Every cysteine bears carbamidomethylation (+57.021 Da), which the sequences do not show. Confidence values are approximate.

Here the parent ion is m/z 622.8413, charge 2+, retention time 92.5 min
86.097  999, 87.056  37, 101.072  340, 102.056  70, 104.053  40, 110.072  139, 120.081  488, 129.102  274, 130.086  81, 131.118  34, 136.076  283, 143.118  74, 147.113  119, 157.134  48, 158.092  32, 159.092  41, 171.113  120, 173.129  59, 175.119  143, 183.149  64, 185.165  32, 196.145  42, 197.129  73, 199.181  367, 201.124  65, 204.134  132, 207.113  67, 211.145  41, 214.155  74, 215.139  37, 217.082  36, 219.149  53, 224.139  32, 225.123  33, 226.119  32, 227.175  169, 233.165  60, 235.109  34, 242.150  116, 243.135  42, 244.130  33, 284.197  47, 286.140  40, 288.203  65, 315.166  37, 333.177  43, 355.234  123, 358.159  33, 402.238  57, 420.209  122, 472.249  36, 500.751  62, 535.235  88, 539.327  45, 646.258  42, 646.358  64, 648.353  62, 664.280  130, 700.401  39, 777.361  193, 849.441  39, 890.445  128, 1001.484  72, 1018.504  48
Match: LLQILEDSEGK, probability 99%
Theoretical neutral mass: 1243.6660 Da
Precursor error: +1.7 ppm
Source protein: Strictosidine synthase conserved region domain-containing protein (LOC100803331, I1KFH2)
Residues: 400-410
Precursor neutral mass: 1243.668 Da
Stretches of unproven order: none
Marked peaks: [(147.113, "y1"), (204.134, "y2"), (333.177, "y3"), (420.209, "y4"), (535.235, "y5"), (664.280, "y6"), (777.361, "y7"), (890.445, "y8"), (1018.504, "y9"), (227.175, "b2"), (355.234, "b3"), (129.102, "y1-18"), (130.086, "y1-17"), (315.166, "y3-18"), (1001.484, "y9-17"), (500.751, "y9-18^2+"), (199.181, "a2"), (214.155, "internal LQ-28"), (215.139, "internal LE-28"), (217.082, "internal SE"), (225.123, "internal LE-18"), (242.150, "internal LQ"), (243.135, "internal LE"), (358.159, "internal LED"), (86.097, "L/I immonium"), (101.072, "Q immonium"), (102.056, "E immonium")]

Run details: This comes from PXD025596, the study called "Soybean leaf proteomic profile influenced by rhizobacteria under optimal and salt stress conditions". This one is from Glycine max. Soybean seeds were inoculated with the rhizobacteria Rhizobium sp. SL42, Hydrogenophaga sp. SL48, or both, with or without Bradyrhizobium japonicum, and grown under optimal or 150 mM NaCl conditions. Leaf proteomes were compared between inoculated and control plants to study growth promotion and salt stress responses. Protease for the digest: trypsin. MS/MS acquired on Q Exactive HF.